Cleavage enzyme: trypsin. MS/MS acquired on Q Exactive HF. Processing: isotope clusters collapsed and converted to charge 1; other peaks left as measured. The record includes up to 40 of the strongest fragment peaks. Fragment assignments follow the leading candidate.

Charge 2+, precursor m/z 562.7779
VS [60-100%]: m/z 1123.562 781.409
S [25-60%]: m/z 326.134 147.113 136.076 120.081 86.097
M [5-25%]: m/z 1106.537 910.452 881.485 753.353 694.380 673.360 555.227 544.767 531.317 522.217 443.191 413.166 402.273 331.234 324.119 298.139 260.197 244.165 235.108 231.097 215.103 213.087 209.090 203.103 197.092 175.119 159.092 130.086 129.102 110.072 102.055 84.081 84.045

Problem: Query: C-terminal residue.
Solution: Lysine (K)

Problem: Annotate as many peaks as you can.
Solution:
| m/z | ion |
|---|---|
| 781.409 | y7 |
| 86.097 | imm(L/I) |
| 147.113 | y1 |
| 136.076 | imm(Y) |
| 326.134 | b3-H2O |
| 203.103 | internal TE-CO |
| 129.102 | y1-H2O |
| 231.097 | internal TE |
| 694.380 | y6 |
| 197.092 | b2-H2O |
| 215.103 | b2 |
| 84.081 | imm(K-NH3) |
| 910.452 | y8 |
| 260.197 | y2 |
| 130.086 | y1-NH3 |
| 531.317 | y5 |
| 102.055 | imm(E) |
| 402.273 | y4 |
| 413.166 | b4-H2O |
| 213.087 | internal TE-H2O |
| 331.234 | y3 |
| 84.045 | imm(E-H2O) |

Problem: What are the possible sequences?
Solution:
- [Acetyl]-ATESYEAAIK (confident)

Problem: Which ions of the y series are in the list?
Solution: y1, y2, y3, y4, y5, y6, y7 and y8.

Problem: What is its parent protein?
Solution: Beta carbonic anhydrase 4 (BCA4, Q94CE4), residues 24 to 33; the same sequence is also encoded elsewhere (other genes: 3).

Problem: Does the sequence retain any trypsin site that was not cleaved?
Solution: None present.